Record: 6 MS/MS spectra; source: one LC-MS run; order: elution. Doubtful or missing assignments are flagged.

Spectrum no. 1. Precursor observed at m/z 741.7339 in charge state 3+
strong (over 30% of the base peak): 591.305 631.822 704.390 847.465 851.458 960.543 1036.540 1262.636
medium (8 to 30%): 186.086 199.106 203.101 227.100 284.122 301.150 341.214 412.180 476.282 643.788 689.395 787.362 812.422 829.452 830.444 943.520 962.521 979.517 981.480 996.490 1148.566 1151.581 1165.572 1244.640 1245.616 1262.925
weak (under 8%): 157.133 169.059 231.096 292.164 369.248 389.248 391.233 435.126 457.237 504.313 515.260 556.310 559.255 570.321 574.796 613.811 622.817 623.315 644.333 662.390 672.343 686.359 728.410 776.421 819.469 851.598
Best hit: YKVLNASAIPEGQFIDSK(+114.04)K isolated at M+1, probability 98%
What each peak is:
- 186.086: internal NA
- 199.106: internal PE-CO
- 227.100: internal PE
- 284.122: internal PEG
- 292.164: b2+
- 389.248: y2+
- 391.233: b3+
- 412.180: internal PEGQ
- 476.282: y3+
- 504.313: b4+
- 591.305: y4+
- 622.817: y10-H2O++
- 623.315: y10-NH3++
- 631.822: y10++
- 686.359: b13++
- 689.395: b6+
- 704.390: y5+
- 776.421: b7+
- 819.469: a8+
- 829.452: b8-H2O+
- 830.444: b8-NH3+
- 847.465: b8+
- 851.458: y6+
- 943.520: b9-NH3+
- 960.543: b9+
- 979.517: y7+
- 1036.540: y8+
- 1148.566: y9-NH3+
- 1165.572: y9+
- 1244.640: y10-H2O+
- 1245.616: y10-NH3+
- 1262.636: y10+

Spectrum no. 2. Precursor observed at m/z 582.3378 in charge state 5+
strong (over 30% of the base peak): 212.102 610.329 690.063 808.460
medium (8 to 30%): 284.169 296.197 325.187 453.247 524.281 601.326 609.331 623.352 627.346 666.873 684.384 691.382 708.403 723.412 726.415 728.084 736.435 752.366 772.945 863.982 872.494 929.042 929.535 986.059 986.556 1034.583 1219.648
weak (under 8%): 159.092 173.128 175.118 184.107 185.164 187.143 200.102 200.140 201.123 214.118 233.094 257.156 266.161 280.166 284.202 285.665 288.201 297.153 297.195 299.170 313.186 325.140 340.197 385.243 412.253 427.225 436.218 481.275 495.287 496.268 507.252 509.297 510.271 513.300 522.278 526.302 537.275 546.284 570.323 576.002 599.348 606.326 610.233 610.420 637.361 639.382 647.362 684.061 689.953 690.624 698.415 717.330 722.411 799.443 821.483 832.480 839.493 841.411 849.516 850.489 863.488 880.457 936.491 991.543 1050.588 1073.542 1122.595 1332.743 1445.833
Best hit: VTIAQGGVLPNIQAVLLPK(+114.04)KTETHHK isolated at M+1, probability 95%
What each peak is:
- 173.128: a2+
- 184.107: internal PN-CO
- 200.102: internal AQ
- 201.123: b2+
- 212.102: internal PN
- 214.118: internal GGV
- 266.161: y2-H2O+
- 284.169: y2+
- 296.197: b3-H2O+
- 299.170: internal QAV
- 313.186: internal IAQ
- 325.187: internal LPN
- 340.197: internal PK(+114.04)
- 385.243: b4+
- 412.253: internal IQAV
- 453.247: internal PNIQ
- 495.287: b5-H2O+
- 496.268: b5-NH3+
- 513.300: b5+
- 522.278: y4+
- 524.281: internal PNIQA
- 570.323: b6+
- 599.348: a7+
- 601.326: y9-H2O++
- 609.331: b7-H2O+
- 610.329: y9++
- 623.352: internal PNIQAV
- 627.346: b7+
- 666.873: y10++
- 690.063: y17+++
- 698.415: a8+
- 708.403: b8-H2O+
- 723.412: y11++
- 726.415: b8+
- 752.366: y6+
- 772.945: y12++
- 808.460: y13++
- 821.483: b9-H2O+
- 839.493: b9+
- 863.488: y14-H2O++
- 863.982: y14-NH3++
- 872.494: y14++
- 880.457: y7+
- 929.042: y15++
- 986.059: y16++
- 986.556: y16++ iso1
- 1034.583: y17++
- 1050.588: b11+
- 1122.595: y8+
- 1219.648: y9+
- 1332.743: y10+
- 1445.833: y11+

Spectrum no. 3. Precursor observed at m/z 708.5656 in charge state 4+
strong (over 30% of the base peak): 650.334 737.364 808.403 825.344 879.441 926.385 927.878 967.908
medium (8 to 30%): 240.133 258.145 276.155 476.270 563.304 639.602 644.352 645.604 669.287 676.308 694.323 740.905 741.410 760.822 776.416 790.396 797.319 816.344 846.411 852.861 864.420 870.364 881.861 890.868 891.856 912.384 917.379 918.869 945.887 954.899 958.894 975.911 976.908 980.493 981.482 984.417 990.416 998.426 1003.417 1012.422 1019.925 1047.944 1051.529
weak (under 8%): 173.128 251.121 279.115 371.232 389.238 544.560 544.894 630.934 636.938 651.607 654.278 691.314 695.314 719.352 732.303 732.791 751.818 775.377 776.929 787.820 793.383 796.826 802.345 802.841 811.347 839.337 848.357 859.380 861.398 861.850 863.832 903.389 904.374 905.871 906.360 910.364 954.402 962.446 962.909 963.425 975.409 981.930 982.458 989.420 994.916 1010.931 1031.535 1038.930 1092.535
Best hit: EKLC(+57.02)YVALDFENEMATAASSSSLEK and a calcium ion in place of two protons (+37.947 Da), position not fixed by the fragments, probability 90%
What each peak is:
- 240.133: b2-H2O+
- 258.145: b2+
- 276.155: y2+
- 371.232: b3+
- 389.238: y3+
- 476.270: y4+
- 563.304: y5+
- 650.334: y6+
- 676.308: b5-H2O+
- 694.323: b5+
- 719.352: y7-H2O+
- 732.303: y14++
- 737.364: y7+
- 775.377: b6-H2O+
- 787.820: y15-H2O++
- 790.396: y8-H2O+
- 793.383: b6+
- 796.826: y15++
- 808.403: y8+
- 816.344: b13-H2O++
- 825.344: b13++
- 846.411: b7-H2O+
- 861.850: y16-NH3++
- 864.420: b7+
- 870.364: y16++
- 879.441: y9+
- 881.861: b14-H2O++
- 890.868: b14++
- 917.379: b15-H2O++
- 918.869: y17-H2O++
- 926.385: b15++
- 927.878: y17++
- 967.908: b16-H2O++
- 975.409: y18-H2O++
- 975.911: y18-NH3++
- 976.908: b16++
- 980.493: y10+
- 984.417: y18++
- 1003.417: b17-H2O++
- 1010.931: y19-H2O++
- 1012.422: b17++
- 1019.925: y19++
- 1038.930: b18-H2O++
- 1047.944: b18++
- 1051.529: y11+
- 1092.535: b9+

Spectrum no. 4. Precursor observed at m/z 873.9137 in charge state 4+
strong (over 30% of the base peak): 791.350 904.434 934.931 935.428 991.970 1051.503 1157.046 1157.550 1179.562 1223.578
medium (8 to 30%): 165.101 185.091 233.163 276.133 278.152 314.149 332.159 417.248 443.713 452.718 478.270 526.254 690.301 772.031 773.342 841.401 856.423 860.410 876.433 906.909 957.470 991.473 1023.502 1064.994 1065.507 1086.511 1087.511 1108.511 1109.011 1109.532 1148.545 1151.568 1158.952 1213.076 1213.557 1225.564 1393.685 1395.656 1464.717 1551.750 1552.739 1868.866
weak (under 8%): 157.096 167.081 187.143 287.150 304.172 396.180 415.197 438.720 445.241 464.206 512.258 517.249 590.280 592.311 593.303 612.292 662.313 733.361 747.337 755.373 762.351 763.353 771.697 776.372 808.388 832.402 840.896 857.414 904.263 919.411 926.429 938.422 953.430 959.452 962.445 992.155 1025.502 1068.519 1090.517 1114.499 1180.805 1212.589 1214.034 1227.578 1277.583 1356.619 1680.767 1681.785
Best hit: FRC(+57.02)PETLFQPSFIGMESAGIHETTYNSIMK isolated at M+1, probability 75% or anything else, probability 25%
What each peak is:
- 157.096: internal PS-CO
- 167.081: internal PS-H2O
- 185.091: internal PS
- 276.133: internal FQ
- 278.152: y2+
- 287.150: b2-NH3+
- 304.172: b2+
- 314.149: internal PSF-H2O
- 332.159: internal PSF
- 396.180: b6++
- 443.713: b7-H2O++
- 445.241: internal PSFI
- 452.718: b7++
- 464.206: b3+
- 478.270: y4+
- 517.249: b8-H2O++
- 526.254: b8++
- 590.280: b9++
- 592.311: y5+
- 612.292: y10++
- 690.301: b5+
- 747.337: b12-NH3++
- 755.373: y6+
- 763.353: a6+
- 771.697: y21+++
- 772.031: y21+++ iso1
- 773.342: b6-H2O+
- 776.372: y14++
- 791.350: b6+
- 832.402: b14-NH3++
- 840.896: y15++
- 841.401: y15++ iso1
- 856.423: y7+
- 876.433: a7+
- 904.434: b7+
- 926.429: y17-NH3++
- 934.931: y17++
- 935.428: y17++ iso1
- 957.470: y8+
- 962.445: b16-NH3++
- 991.473: y18++
- 991.970: y18++ iso1
- 1023.502: a8+
- 1051.503: b8+
- 1064.994: y19++
- 1068.519: y9-H2O+
- 1086.511: y9+
- 1087.511: y9+ iso1
- 1108.511: y20++
- 1109.011: y20++ iso1
- 1148.545: y21-NH3++
- 1151.568: a9+
- 1157.046: y21++
- 1157.550: y21++ iso1
- 1179.562: b9+
- 1223.578: y10+
- 1393.685: y12+
- 1464.717: y13+
- 1551.750: y14+
- 1680.767: y15+
- 1868.866: y17+

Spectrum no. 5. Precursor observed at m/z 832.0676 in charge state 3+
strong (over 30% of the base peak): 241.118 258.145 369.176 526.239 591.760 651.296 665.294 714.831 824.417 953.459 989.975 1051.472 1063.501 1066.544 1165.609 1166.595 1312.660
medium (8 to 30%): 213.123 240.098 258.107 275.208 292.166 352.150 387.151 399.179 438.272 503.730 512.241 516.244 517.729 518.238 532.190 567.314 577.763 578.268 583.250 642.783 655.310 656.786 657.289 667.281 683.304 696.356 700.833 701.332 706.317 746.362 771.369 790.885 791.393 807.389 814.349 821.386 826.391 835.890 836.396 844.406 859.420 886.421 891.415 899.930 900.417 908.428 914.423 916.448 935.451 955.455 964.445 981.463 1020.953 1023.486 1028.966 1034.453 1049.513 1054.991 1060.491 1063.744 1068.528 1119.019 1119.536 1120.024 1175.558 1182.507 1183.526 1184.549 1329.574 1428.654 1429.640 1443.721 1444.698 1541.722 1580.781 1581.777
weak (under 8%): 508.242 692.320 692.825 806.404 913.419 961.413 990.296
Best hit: LQ(-17.03)QFFNH(+15.99)HMFVLEQEEYKK, probability 75% or anything else, probability 25%
What each peak is:
- 240.098: internal Q(-17.03)Q
- 258.107: internal EQ
- 275.208: y2+
- 292.166: internal YK
- 387.151: internal EQE
- 438.272: y3+
- 517.729: b8-NH3++
- 526.239: b8++
- 567.314: y4+
- 583.250: b9-NH3++
- 591.760: b9++
- 656.786: b10-NH3++
- 657.289: b10-NH3++ iso1
- 665.294: b10++
- 696.356: y5+
- 706.317: b11-NH3++
- 714.831: b11++
- 771.369: b12++
- 790.885: y12++
- 791.393: y12++ iso1
- 806.404: y6-H2O+
- 807.389: y6-NH3+
- 824.417: y6+
- 826.391: precursor-NH3+++
- 835.890: b13++
- 836.396: b13++ iso1
- 886.421: a7+
- 891.415: b14-NH3++
- 899.930: b14++
- 914.423: b7+
- 935.451: y7-H2O+
- 953.459: y7+
- 964.445: b15++
- 1023.486: a8+
- 1028.966: b16++
- 1034.453: b8-NH3+
- 1049.513: y8-NH3+
- 1051.472: b8+
- 1066.544: y8+
- 1165.609: y9+
- 1182.507: b9+
- 1329.574: b10+
- 1428.654: b11+
- 1443.721: y11+
- 1541.722: b12+
- 1580.781: y12+
- 1581.777: y12+ iso1

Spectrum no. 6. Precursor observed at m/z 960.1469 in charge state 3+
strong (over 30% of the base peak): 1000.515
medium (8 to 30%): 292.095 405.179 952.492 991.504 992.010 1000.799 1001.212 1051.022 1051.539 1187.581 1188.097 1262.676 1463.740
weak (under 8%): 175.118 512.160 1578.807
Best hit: GSM(+15.99)LVSWTPPLDNGGSPITGYWLEKR isolated at M+1, probability 90%
What each peak is:
- 175.118: y1+
- 292.095: b3+
- 405.179: b4+
- 991.504: y18-H2O++
- 992.010: y18-NH3++
- 1000.515: y18++
- 1051.022: y19++
- 1187.581: y21++
- 1262.676: y10+
- 1463.740: y13+

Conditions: The sample under study is from Mus musculus. Conditions of this sample: material: tibialis anterior muscle (pooled); extract: diGly (K-ε-GG) ubiquitin remnant peptide enrichment. Proteins were cut into peptides with trypsin. Run on Orbitrap Fusion Lumos, fragmented with HCD.